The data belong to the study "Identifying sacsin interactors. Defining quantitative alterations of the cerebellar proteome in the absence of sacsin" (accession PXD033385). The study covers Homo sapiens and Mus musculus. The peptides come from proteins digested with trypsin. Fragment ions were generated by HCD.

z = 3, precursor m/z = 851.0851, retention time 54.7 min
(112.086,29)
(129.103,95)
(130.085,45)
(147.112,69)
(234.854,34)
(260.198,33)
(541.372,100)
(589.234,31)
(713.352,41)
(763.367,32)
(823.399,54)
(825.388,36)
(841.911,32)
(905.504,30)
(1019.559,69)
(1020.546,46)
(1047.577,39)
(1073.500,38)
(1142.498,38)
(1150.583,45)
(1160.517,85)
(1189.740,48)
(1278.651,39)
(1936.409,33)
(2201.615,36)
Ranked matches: {"GRSPSDISSDASLQMNSNYPALLK": "90%"}
Modifications: none
Molecular formula: C107H175N31O39S
Calculated monoisotopic mass: 2550.2384 Da
Bonds covered: 10 of 23
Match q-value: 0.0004
Organism: Mus musculus
Precursor neutral mass: 2550.233 Da
Stretches of unproven order: G1-I7, S8-A11, S17-Y19, P20-L22
Peak annotations: 112.086 = immonium R-NH3, 129.103 = y1-H2O, 130.085 = y1-NH3, 147.112 = y1, 260.198 = y2, 541.372 = y5, 713.352 = b7, 905.504 = y8, 1019.559 = y9, 1073.500 = b11, 1142.498 = b12-H2O, 1150.583 = y10, 1160.517 = b12, 1278.651 = y11